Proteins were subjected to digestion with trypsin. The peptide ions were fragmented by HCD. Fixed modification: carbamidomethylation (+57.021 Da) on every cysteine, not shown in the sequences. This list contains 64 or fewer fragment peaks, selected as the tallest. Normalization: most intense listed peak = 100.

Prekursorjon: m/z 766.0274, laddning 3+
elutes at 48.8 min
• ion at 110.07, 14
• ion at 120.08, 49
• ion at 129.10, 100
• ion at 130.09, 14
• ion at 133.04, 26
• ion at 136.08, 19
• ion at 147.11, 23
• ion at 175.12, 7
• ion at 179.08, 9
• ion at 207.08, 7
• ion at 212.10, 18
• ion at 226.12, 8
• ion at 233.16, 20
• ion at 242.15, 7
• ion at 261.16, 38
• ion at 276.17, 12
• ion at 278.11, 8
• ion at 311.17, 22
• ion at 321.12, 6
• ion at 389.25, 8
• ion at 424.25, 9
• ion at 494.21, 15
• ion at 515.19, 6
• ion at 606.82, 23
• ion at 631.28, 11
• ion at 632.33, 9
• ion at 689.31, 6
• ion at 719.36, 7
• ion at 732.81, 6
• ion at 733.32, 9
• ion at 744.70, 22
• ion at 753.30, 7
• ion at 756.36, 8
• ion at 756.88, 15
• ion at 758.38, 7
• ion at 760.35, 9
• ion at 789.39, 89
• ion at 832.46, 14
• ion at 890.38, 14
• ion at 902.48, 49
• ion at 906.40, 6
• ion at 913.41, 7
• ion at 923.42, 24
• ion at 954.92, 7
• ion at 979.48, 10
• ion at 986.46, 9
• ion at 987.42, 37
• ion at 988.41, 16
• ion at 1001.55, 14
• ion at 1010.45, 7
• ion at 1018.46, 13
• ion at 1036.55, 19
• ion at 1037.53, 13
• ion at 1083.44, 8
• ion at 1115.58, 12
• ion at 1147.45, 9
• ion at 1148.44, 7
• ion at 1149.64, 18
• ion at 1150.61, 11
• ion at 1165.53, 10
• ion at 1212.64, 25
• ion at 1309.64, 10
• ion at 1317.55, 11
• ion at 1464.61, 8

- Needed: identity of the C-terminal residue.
  Lysine, symbol K.

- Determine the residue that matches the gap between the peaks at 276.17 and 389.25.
  The residue mass of leucine or isoleucine (L/I) is 113.08, which matches the gap of 113.08.

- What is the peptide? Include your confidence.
  - KFIQDSIFGLCPHM[Oxidation]TEDNK, probability 0.99

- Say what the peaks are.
  147.11  y1
261.16  y2
753.30  y6
890.38  y7
987.42  y8
494.21  y8++
1147.45  y9
1317.55  y11
1464.61  y12
732.81  y12++
276.17  b2
389.25  b3
632.33  b5
719.36  b6
832.46  b7
1036.55  b9
1149.64  b10
1309.64  b11
1018.46  b17++
129.10  y1-H2O
130.09  y1-NH3
689.31  y6-CH4SO
923.42  y8-CH4SO
744.70  parent-CH4SO+++
760.35  parent-NH3+++
515.19  internal HM[Oxidation]TE
110.07  imm H
120.08  imm F
133.04  imm C(cam)
733.32  y12++ M+1

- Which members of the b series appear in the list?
  b2, b3, b5, b6, b7, b9, b10, b11 and b17.

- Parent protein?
  Protein disulfide-isomerase A3 (Pdia3, P27773, Mus musculus), residues 234 to 252.

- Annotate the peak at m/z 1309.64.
  You are looking at b11 at m/z 1309.64, which corresponds to the first 11 residues (KFIQDSIFGLC), charge 1+.

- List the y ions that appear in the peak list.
  y1, y2, y6, y7, y8, y9, y11 and y12.